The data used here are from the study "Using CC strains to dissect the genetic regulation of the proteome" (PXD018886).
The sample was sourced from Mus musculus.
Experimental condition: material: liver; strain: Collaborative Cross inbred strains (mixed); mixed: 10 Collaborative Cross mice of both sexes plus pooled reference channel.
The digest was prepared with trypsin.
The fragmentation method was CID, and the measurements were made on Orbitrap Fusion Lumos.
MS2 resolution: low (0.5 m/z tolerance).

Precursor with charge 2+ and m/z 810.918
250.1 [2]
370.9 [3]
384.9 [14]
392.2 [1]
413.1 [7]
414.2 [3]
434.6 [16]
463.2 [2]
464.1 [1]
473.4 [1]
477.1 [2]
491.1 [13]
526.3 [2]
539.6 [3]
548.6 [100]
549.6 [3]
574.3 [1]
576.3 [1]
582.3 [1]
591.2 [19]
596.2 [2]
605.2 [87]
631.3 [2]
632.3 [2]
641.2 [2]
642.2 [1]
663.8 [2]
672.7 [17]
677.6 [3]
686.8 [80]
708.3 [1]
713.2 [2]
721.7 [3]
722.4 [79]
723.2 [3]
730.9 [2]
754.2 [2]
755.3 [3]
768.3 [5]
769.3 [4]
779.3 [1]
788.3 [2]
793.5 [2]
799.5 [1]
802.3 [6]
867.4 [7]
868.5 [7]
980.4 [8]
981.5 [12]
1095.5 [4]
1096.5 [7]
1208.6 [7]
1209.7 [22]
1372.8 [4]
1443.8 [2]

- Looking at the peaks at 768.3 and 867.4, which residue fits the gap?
  The observed gap, 99.1, agrees with the residue mass of valine (V), 99.1.

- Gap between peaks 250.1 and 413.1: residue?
  For a gap of 163.0, the match is tyrosine (Y), with residue mass 163.1.

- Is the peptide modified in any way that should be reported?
  Yes. The peptide carries the following: a TMT 6/10/11-plex tag on the N-terminus and carbamidomethylation on C13.

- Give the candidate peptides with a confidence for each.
  [TMT6plex]-AATTGHVIDIYAC[Carbamidomethyl]
How sure: high
Alternative assignments: none

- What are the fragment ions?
  b9++ at 548.6; b10++ at 605.2; b11++ at 686.8; b12++ at 722.4; b7++ at 434.6; b6++ at 384.9; b8++ at 491.1; b8 at 980.4; y3 at 413.1; b10 at 1208.6; b7 at 867.4; b6 at 768.3; b9 at 1095.5; y3 iso1 at 414.2; b5 at 631.3; y2 at 250.1; y4 at 526.3; y5 at 641.2; b4 at 574.3

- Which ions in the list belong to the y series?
  y2, y3, y4 and y5.

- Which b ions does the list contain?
  b4, b5, b6, b7, b8, b9, b10, b11 and b12.